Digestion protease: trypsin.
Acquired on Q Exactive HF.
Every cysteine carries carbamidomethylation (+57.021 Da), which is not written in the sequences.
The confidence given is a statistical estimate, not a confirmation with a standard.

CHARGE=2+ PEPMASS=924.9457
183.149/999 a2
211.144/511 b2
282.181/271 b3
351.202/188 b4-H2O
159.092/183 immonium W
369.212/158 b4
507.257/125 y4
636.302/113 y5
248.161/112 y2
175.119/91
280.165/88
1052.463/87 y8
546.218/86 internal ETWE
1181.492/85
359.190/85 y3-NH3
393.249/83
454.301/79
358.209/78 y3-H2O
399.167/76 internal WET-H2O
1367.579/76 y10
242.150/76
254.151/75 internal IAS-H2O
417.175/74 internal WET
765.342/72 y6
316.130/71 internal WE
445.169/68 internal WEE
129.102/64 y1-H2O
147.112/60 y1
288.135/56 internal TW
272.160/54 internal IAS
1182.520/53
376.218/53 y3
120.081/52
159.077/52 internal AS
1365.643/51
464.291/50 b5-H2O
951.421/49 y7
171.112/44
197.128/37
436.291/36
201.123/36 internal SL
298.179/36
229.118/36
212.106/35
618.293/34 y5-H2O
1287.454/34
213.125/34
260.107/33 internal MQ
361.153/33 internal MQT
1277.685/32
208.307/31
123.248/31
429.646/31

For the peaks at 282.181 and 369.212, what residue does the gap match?
The observed gap, 87.031, agrees with the residue mass of serine (S), 87.032.

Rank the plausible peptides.
PIASLWETWEEMQTK - confident, 99%